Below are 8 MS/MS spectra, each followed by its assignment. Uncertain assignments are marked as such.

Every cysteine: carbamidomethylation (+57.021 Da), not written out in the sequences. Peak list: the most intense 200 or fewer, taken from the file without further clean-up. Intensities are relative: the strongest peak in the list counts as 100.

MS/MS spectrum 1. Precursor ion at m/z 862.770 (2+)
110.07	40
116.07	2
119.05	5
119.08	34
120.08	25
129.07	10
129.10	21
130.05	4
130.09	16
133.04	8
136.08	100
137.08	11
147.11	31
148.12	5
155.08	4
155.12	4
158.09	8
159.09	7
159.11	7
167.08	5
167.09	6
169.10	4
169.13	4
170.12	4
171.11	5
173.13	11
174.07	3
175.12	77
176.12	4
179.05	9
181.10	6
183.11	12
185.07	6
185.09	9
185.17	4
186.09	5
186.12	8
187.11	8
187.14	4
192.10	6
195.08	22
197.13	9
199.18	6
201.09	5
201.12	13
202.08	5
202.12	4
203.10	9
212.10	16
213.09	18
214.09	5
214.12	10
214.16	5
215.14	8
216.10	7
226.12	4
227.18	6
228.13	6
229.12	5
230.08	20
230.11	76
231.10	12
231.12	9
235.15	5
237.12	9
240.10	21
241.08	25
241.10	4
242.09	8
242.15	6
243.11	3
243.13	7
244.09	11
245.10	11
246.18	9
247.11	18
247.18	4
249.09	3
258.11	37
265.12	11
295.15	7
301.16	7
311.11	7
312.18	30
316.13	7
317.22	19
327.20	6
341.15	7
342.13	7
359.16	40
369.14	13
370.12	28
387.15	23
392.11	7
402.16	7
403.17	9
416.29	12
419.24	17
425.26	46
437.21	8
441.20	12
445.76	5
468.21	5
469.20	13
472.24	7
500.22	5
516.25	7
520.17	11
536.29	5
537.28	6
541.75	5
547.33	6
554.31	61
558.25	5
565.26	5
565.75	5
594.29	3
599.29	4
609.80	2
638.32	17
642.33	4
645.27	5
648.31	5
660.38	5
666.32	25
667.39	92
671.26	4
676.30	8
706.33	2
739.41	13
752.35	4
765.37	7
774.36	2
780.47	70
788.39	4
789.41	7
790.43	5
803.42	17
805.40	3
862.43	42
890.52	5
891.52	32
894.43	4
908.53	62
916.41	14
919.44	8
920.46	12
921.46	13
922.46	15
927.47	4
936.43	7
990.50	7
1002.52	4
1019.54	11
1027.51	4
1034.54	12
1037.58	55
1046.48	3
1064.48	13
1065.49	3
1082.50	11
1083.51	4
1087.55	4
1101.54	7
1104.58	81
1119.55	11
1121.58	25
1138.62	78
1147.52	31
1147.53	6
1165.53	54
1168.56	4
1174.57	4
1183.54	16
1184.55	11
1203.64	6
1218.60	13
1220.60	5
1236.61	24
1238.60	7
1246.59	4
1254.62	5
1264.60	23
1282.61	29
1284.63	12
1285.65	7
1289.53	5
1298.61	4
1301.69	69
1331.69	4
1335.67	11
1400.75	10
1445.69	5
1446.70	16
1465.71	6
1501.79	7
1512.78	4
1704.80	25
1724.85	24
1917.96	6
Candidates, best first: no confident match

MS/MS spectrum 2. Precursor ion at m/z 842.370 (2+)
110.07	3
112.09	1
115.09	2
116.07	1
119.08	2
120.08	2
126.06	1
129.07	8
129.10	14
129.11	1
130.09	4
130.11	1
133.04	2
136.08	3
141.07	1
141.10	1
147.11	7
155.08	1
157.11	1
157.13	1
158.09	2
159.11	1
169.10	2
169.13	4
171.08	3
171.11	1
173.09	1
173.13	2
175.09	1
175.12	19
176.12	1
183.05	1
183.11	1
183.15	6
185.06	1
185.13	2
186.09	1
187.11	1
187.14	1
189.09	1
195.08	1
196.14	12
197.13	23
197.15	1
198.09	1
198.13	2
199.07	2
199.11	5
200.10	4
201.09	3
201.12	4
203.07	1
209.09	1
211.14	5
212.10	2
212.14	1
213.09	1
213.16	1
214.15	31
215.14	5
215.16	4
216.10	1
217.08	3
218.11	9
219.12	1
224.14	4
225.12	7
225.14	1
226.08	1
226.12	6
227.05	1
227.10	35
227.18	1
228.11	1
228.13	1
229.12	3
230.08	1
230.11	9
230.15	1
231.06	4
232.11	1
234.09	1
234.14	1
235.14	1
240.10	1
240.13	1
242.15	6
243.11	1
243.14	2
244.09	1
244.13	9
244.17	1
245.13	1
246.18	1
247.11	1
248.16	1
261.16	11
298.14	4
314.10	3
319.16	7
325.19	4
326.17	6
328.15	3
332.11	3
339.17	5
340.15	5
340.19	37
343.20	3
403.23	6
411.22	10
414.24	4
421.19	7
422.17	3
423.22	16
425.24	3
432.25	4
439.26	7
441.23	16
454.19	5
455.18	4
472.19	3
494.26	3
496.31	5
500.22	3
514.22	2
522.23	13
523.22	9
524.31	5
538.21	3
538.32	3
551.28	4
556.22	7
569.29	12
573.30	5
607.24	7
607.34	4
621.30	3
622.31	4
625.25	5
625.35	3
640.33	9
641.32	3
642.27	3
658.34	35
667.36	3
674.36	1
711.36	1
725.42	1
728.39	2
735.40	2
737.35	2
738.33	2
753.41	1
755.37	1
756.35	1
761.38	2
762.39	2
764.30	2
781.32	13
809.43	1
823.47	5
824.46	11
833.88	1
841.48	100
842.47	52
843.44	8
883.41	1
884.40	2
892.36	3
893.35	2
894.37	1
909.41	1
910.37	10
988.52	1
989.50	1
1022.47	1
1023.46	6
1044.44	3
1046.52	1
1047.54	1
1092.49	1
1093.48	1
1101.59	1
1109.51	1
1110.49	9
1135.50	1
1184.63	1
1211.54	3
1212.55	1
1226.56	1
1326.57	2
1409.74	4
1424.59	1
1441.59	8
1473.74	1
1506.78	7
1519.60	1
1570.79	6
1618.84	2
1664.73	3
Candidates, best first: unidentified

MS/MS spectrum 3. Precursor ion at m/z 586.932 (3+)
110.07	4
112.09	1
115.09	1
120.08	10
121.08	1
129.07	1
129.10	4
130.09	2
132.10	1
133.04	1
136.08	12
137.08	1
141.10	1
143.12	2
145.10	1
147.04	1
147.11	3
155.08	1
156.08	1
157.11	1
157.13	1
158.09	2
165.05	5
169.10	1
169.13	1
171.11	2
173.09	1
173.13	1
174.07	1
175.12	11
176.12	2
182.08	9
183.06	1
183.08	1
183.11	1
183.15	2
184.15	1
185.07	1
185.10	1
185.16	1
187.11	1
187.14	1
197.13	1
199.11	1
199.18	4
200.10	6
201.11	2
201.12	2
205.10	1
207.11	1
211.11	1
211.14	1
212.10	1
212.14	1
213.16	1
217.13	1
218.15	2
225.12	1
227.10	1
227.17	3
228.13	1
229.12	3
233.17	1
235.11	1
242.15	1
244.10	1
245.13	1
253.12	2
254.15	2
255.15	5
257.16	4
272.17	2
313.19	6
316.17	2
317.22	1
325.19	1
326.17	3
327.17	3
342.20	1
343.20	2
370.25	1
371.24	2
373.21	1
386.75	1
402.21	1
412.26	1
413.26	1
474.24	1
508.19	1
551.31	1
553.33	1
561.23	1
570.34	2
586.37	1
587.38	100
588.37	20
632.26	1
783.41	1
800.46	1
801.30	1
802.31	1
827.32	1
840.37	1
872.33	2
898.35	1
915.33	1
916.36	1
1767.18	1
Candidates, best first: unknown

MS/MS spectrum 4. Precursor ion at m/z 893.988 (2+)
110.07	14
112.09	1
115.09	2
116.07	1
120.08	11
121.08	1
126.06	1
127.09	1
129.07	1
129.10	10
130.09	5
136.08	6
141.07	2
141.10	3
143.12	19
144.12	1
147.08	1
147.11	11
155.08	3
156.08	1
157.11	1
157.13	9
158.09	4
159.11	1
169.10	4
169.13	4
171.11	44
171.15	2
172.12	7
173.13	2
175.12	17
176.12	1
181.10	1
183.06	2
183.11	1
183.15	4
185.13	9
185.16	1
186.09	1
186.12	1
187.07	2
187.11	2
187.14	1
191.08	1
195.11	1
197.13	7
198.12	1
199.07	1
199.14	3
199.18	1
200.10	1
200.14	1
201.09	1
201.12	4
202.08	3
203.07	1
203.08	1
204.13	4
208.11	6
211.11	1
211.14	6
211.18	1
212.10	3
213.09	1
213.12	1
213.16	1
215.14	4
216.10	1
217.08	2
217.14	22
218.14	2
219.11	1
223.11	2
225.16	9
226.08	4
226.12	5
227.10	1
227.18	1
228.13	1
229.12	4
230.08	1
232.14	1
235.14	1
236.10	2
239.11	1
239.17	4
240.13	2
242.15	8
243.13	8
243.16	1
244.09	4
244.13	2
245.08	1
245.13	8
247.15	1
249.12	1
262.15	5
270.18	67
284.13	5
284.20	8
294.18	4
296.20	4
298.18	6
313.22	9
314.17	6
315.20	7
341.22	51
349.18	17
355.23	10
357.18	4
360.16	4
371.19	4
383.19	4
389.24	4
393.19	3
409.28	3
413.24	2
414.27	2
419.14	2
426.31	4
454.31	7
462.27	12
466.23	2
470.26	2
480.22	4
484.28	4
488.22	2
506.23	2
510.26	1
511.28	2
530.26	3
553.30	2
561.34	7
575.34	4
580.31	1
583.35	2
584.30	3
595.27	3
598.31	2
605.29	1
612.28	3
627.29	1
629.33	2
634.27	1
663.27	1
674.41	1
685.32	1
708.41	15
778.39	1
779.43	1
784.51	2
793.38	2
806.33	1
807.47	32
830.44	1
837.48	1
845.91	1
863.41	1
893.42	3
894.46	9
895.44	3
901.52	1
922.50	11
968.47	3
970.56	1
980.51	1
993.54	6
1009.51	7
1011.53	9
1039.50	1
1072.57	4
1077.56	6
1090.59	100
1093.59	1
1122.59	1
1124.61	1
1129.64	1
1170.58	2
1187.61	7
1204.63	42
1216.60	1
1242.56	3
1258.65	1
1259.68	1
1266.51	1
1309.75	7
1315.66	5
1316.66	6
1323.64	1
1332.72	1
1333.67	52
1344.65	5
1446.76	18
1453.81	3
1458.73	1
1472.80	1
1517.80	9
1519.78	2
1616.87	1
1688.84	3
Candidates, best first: unassigned

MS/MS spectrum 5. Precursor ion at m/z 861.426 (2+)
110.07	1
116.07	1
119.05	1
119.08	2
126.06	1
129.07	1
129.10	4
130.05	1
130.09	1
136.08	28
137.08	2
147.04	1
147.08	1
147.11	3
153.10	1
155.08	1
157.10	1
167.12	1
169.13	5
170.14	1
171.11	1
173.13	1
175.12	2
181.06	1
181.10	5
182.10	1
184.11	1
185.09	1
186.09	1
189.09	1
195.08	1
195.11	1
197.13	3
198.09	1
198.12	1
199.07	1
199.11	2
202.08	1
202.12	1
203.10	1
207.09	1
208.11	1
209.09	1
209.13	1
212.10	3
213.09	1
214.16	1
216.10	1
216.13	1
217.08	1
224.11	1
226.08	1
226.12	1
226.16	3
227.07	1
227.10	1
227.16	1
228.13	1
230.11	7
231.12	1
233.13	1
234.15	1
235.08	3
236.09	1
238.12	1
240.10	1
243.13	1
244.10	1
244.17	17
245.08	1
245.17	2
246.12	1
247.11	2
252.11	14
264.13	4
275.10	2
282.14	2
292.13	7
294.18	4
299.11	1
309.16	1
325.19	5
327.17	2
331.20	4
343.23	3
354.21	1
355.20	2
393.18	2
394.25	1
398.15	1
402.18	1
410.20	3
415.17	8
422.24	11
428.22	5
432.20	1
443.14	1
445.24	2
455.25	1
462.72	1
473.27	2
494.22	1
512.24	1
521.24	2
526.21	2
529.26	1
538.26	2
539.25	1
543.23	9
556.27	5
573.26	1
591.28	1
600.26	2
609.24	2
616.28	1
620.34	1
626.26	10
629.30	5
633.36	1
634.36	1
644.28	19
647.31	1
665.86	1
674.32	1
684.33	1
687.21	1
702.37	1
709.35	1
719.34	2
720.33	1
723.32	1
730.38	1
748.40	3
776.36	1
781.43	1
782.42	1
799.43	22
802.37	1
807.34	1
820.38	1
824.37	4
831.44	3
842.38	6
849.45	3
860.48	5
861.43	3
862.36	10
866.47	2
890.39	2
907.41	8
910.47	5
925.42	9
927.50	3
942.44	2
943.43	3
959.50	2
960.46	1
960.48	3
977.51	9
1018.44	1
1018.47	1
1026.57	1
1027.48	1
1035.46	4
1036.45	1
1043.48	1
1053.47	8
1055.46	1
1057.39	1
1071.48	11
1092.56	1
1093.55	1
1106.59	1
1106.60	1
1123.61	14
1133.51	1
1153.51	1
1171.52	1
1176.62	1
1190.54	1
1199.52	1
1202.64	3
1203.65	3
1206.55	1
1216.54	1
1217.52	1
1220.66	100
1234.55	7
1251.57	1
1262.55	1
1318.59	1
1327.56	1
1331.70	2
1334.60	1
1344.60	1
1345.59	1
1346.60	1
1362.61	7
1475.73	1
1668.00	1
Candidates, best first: unknown

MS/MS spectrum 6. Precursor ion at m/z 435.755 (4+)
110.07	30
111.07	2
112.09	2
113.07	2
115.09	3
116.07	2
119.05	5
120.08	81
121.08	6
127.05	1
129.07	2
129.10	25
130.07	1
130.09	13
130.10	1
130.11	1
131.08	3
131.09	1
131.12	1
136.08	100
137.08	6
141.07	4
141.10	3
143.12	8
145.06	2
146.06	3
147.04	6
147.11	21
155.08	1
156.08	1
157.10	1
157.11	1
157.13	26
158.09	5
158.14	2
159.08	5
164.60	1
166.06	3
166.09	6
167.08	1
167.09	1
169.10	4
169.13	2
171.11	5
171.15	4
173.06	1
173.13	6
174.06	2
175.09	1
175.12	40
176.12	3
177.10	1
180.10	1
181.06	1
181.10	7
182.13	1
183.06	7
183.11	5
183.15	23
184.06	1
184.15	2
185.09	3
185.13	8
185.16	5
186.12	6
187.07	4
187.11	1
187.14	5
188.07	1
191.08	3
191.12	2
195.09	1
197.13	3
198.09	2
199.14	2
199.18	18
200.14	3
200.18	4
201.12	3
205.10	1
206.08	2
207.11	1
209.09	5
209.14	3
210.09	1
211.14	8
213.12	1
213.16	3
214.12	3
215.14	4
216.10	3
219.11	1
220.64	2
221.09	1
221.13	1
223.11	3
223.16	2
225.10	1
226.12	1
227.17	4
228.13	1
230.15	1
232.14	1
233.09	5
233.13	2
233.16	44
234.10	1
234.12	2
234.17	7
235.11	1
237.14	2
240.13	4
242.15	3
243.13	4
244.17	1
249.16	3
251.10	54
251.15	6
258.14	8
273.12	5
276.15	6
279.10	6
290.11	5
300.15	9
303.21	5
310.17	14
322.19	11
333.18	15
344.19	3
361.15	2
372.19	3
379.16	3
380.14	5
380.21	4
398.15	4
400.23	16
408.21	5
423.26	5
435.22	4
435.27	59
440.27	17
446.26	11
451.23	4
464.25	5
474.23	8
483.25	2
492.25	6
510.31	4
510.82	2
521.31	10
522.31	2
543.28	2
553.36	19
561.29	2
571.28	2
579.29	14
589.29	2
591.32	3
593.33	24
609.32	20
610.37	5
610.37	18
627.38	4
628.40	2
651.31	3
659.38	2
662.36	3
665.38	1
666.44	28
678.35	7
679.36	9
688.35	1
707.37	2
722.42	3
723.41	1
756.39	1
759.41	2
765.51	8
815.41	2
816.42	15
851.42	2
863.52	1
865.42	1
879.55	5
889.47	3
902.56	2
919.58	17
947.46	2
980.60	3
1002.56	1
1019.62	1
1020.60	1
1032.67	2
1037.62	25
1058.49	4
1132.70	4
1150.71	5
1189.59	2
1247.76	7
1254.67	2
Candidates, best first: no reliable match

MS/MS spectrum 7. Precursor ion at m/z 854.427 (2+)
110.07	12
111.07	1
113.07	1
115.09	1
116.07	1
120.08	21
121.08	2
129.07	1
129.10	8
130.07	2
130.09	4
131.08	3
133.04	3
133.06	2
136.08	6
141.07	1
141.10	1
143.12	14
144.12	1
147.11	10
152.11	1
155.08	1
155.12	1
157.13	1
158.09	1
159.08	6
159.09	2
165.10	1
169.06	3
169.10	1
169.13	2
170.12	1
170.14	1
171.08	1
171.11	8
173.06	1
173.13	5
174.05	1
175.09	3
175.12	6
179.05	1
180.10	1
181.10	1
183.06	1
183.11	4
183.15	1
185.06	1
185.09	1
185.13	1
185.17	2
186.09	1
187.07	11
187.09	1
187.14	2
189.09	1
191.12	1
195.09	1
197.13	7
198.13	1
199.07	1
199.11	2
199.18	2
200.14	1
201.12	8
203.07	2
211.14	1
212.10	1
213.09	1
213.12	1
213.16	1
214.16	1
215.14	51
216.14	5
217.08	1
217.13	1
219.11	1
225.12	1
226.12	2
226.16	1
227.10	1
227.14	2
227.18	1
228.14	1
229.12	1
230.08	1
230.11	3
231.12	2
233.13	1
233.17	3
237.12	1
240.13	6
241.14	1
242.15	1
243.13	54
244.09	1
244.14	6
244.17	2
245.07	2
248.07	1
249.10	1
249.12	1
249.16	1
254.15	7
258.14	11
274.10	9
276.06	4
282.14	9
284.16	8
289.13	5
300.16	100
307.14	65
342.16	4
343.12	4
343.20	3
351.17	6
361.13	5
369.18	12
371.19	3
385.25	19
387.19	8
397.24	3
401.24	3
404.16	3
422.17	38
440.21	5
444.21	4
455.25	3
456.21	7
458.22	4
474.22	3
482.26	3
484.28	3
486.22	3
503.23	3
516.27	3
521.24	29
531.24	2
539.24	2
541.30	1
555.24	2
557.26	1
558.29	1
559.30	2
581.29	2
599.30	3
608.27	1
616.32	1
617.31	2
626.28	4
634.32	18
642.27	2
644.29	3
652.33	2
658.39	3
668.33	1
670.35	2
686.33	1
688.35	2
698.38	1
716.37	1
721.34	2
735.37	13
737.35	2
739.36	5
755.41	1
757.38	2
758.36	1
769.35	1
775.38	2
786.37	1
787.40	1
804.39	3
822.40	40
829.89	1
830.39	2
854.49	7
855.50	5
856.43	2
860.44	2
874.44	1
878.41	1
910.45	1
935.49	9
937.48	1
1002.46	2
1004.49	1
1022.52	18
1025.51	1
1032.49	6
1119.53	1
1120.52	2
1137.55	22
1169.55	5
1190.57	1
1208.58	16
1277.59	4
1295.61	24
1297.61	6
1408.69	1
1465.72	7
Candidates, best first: unknown

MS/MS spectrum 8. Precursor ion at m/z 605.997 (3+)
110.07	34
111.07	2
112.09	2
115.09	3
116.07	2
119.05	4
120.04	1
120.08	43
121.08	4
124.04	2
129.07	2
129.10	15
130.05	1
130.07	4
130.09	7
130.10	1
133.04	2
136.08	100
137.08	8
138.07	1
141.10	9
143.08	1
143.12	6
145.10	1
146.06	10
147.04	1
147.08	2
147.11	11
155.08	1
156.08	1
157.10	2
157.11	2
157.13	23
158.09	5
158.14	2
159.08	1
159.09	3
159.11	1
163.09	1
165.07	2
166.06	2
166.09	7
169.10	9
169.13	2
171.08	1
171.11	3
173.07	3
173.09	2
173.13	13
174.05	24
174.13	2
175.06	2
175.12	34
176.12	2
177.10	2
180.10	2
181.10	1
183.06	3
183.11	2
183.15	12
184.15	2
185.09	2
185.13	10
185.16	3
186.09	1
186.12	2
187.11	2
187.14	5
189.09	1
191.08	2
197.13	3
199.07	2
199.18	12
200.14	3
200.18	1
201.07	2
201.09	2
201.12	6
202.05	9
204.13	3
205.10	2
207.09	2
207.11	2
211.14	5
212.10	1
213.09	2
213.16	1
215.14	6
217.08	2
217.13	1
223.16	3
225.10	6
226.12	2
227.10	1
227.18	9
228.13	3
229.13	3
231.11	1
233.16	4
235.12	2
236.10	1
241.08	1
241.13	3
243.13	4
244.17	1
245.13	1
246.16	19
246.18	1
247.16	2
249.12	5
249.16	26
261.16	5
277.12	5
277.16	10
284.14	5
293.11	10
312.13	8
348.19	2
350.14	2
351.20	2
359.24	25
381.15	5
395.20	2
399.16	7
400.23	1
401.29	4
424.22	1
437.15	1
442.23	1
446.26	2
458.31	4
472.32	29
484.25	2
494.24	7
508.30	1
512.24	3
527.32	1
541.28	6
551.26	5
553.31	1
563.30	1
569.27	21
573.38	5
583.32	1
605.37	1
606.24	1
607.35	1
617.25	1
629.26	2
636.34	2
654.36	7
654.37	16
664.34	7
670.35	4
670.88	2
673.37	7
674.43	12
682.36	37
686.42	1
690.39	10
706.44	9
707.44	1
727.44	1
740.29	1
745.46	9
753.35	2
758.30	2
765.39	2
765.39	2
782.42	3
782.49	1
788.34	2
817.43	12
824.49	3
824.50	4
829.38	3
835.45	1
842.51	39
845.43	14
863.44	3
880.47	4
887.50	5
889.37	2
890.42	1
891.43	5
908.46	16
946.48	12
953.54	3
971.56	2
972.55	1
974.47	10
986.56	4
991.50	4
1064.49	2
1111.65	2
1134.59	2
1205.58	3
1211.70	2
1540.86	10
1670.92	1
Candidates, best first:
#1 REPWLYEPATTALLR: 0.99
Formula: C84H130N22O23; Backbone bonds with an ion: 10 of 14
Fragment assignments:
y1 +R	175.12
y3 +LL	401.29
y4 +A	472.32
y5 +T	573.38
y6 +T	674.43
y7 +A	745.46
y8 +P	842.51
y9 +E	971.56
b4	569.27
b5 +L	682.36
b6 +Y	845.43
b7 +E	974.47
y1-H2O	157.11
y1-NH3	158.09
y7-H2O	727.44
y8-H2O	824.50
y9-H2O	953.54
a4	541.28
a5	654.37
a6	817.43
a7	946.48
int(PATTA)	442.23
imm(R-NH3)	112.09
imm(Y)	136.08
imm(W)	159.09
imm(Y) M+1	137.08
y1 M+1	176.12

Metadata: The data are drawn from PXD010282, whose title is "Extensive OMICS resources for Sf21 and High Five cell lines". The study covers Spodoptera frugiperda and Trichoplusia ni. The peptides come from proteins digested with trypsin. The software merged each recognised isotope cluster into one peak at charge 1.